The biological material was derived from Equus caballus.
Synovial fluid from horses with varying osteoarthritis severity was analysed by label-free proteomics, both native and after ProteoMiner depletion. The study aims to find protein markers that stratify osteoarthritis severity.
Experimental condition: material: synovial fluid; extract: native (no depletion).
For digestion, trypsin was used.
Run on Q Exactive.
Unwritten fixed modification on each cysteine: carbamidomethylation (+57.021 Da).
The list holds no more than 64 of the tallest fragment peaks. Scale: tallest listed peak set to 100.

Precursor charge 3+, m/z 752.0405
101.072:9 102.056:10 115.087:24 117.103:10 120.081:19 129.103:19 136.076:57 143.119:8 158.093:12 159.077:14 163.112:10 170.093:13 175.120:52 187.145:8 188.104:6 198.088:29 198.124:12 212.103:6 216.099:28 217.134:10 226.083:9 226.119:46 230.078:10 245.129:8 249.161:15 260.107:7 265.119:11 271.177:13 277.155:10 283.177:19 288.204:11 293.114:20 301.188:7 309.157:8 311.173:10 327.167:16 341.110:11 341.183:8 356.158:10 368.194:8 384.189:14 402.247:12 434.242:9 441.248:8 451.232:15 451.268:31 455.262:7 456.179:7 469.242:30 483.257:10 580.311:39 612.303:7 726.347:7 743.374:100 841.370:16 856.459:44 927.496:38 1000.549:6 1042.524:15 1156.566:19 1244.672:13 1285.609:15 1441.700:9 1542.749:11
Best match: GGTLGTPQTGVENDALYEYLR 0.99
Molecular formula: C98H152N26O35
Theoretical neutral mass: 2253.0913 Da
Share of listed intensity explained: 74%
Bond coverage: 13 of 20
Protein: C-type lectin domain family 3 member B (CLEC3B, A0A3Q2GT53)
Protein positions: 102-122
Protein's organism: Equus caballus
Order not shown by the fragments: G1-T3, L4-Q8, G10-V11
Fragment assignments:
y(1) +R	175.120
y(2) +L	288.204
y(3) +Y	451.268
y(4) +E	580.311
y(5) +Y	743.374
y(6) +L	856.459
y(7) +A	927.496
y(8) +D	1042.524
y(9) +N	1156.566
y(10) +E	1285.609
y(12) +GV	1441.700
y(13) +T	1542.749
b(3) +GGT	216.099
y(1)-NH3	158.093
y(2)-NH3	271.177
y(3)-NH3	434.242
y(5)-NH3	726.347
b(3)-H2O	198.088
b(4)-H2O	311.173
b(5)-H2O	368.194
b(6)-H2O	469.242
a(3)	188.104
int. GT	159.077
int. PQ-CO	198.124
int. PQ	226.119
int. ND	230.078
int. LY-CO	249.161
int. YE-CO	265.119
int. LY	277.155
int. YE	293.114
int. TPQ-H2O	309.157
int. TPQ	327.167
int. GTPQ	384.189
int. YEY	456.179
int. PQTGV	483.257
int. PQTGVE	612.303
imm(Q)	101.072
imm(E)	102.056
imm(Y)	136.076